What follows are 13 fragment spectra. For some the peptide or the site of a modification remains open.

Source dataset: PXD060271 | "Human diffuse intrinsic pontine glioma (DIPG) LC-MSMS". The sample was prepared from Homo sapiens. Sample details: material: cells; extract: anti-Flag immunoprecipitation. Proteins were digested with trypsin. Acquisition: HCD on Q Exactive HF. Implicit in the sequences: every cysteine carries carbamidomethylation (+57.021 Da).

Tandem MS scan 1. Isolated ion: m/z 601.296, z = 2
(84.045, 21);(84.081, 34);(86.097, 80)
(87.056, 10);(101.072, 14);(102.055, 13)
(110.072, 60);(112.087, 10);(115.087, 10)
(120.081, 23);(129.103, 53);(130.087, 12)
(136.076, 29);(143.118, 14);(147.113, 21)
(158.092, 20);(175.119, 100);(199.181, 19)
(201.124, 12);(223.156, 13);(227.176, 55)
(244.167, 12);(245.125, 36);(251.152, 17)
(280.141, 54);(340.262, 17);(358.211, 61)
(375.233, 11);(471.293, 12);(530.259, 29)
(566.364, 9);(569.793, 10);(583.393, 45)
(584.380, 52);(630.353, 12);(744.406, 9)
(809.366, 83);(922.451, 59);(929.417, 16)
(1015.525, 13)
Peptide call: none found

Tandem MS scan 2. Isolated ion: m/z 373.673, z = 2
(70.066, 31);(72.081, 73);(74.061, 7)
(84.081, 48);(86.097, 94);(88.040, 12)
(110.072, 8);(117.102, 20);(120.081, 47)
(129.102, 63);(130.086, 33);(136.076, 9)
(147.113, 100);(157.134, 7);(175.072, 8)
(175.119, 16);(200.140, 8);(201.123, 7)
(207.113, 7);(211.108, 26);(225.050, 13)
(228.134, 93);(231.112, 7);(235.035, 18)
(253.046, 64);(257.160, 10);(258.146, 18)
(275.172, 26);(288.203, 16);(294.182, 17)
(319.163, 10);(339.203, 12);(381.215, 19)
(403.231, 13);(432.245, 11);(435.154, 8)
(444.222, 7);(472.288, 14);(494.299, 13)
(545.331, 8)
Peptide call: unidentified

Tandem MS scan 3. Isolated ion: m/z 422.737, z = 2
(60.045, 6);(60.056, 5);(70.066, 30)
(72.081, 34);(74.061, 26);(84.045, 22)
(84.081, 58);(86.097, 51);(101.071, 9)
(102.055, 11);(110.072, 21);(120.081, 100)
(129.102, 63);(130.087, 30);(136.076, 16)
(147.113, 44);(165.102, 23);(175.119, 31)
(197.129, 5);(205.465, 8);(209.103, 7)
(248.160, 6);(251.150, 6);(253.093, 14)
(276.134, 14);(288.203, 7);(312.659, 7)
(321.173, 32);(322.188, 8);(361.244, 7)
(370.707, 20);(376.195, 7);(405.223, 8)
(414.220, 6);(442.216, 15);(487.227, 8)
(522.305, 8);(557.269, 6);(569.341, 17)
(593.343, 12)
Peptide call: FQAHLTK
Match confidence: 70%
Fragment assignments:
ion	m/z
Imm-T	74.061
Imm-Q-NH3	84.045
Imm-K-NH3	84.081
Imm-L/I	86.097
Imm-Q	101.071
Imm-H	110.072
Imm-F	120.081
y1-H2O	129.102
y1-NH3	130.087
y1	147.113
y2	248.160
b2	276.134
internal-AHL	322.188
y3	361.244
precursor-NH3²⁺	414.220
y5	569.341

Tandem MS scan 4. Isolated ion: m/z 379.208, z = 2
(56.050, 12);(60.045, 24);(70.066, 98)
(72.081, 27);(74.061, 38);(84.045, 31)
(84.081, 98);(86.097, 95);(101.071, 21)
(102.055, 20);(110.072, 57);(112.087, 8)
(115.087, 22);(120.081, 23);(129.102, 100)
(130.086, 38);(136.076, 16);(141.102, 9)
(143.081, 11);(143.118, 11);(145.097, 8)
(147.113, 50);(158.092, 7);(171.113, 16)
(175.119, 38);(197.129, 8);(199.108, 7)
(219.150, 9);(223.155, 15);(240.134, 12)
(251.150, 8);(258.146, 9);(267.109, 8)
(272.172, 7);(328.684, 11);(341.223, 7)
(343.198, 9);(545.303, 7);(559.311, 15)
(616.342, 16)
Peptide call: unknown

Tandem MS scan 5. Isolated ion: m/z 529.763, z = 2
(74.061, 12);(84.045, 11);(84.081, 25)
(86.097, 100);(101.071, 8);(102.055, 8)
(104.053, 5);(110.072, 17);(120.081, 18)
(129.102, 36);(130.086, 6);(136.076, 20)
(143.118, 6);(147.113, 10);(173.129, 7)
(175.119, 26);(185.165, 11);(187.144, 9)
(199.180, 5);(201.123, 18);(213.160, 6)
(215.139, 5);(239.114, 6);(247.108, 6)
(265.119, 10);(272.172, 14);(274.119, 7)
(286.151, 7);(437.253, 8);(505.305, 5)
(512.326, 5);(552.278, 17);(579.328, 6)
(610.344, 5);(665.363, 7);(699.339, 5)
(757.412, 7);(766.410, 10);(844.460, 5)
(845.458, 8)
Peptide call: EYTLDVYR
Match confidence: 90%
Formula: C48H71N11O16 | Explained intensity: 48%
Fragment assignments:
ion	m/z
Imm-T	74.061
Imm-E-H2O	84.045
Imm-L/I	86.097
a1	102.055
Imm-Y	136.076
y1	175.119
internal-TL-CO	187.144
internal-TL	215.139
a2	265.119
y3	437.253
y4	552.278
y5	665.363
y6	766.410

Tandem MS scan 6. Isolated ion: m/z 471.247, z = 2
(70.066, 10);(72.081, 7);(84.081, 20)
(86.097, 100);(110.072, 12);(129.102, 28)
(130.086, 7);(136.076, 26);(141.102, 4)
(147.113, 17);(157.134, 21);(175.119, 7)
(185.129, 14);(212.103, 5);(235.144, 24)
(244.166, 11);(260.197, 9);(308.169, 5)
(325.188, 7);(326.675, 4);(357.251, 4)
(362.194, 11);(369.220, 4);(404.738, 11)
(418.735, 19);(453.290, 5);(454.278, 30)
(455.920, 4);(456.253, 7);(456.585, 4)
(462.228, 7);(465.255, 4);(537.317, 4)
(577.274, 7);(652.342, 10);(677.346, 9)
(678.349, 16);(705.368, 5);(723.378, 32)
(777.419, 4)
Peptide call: KENNSPPR
Match confidence: 65%
Fragment assignments:
ion	m/z
Imm-P	70.066
Imm-K-NH3	84.081
y1	175.119
y3	369.220
y4	456.253

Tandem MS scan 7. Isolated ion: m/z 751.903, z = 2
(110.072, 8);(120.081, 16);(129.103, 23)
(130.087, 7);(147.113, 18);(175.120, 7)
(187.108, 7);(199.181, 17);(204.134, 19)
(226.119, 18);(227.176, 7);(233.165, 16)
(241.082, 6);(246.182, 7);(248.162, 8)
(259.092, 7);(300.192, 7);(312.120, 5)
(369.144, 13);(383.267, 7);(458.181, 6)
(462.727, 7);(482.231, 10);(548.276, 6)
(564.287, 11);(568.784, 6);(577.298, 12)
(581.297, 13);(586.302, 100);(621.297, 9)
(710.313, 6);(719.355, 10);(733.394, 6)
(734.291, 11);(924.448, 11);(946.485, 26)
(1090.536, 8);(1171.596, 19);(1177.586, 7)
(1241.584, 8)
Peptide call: no confident match

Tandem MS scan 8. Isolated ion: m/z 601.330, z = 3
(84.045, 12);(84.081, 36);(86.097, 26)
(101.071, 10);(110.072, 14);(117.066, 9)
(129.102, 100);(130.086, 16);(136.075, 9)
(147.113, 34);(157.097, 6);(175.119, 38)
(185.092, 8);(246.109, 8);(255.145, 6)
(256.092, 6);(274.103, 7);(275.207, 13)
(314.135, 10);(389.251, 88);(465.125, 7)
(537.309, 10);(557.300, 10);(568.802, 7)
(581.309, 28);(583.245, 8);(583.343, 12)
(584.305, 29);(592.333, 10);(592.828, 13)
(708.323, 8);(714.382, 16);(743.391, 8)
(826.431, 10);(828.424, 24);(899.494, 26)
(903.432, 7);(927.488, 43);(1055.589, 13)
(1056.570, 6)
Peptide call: no reliable match

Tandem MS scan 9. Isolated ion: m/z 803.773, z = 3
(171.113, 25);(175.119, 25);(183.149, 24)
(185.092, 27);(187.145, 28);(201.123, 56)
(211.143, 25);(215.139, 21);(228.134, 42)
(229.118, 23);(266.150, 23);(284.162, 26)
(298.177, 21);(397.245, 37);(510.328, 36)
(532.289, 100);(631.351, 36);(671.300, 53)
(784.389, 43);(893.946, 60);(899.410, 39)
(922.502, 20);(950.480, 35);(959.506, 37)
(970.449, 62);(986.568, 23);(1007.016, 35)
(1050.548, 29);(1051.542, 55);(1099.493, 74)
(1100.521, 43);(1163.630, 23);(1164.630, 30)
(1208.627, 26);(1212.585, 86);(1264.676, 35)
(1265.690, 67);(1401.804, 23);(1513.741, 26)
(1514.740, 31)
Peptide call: not identified

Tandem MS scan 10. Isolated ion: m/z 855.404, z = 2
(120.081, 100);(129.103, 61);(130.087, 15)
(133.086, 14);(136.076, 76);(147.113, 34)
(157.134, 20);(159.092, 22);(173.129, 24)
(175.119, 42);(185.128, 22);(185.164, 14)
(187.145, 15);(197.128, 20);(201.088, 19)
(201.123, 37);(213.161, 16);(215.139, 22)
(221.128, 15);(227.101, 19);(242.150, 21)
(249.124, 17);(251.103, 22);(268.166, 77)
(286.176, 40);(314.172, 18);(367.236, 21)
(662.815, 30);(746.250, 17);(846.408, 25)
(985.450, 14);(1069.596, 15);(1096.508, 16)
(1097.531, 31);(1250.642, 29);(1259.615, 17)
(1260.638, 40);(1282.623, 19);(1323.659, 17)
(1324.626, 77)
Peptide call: no peptide assigned

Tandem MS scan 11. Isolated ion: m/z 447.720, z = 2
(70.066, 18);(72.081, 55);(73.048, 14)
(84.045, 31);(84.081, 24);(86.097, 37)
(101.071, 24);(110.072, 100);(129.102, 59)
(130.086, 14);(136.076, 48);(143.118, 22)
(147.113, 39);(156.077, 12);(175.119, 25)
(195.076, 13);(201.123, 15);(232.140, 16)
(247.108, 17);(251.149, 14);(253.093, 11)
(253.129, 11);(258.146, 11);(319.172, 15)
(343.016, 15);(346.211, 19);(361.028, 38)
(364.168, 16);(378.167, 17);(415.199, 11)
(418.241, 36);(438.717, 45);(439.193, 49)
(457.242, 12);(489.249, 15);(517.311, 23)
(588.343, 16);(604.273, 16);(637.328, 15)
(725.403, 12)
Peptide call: QEYQAQK
Match confidence: 35%
Fragment assignments:
ion	m/z
Imm-E-H2O	84.045
Imm-K-NH3	84.081
a1	101.071
y1-H2O	129.102
y1-NH3	130.086
Imm-Y	136.076
y1	147.113
y2-NH3	258.146
y5²⁺	319.172
y3	346.211
precursor-H2O²⁺	438.717
y4-NH3	457.242
y5	637.328

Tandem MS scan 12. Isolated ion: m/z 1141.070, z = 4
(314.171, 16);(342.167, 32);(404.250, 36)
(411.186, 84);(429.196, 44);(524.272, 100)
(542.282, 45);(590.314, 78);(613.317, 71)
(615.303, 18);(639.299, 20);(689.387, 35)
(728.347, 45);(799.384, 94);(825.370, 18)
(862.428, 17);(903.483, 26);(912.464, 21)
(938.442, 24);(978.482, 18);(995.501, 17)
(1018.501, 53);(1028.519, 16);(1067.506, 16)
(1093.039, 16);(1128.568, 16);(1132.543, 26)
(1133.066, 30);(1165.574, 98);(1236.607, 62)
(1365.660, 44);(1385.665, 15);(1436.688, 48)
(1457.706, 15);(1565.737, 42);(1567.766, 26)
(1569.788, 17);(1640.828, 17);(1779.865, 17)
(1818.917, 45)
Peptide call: none found

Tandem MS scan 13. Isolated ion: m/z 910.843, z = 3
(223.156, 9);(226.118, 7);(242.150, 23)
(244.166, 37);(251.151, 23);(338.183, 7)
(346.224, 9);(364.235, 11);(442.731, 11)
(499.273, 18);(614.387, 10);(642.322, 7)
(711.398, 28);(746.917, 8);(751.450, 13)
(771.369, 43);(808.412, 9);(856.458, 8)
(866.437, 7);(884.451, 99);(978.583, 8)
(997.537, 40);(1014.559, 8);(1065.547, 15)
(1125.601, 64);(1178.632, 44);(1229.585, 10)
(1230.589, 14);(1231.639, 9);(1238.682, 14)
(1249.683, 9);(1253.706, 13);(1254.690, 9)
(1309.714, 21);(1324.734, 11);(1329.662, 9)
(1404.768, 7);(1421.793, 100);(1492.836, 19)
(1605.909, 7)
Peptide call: no peptide assigned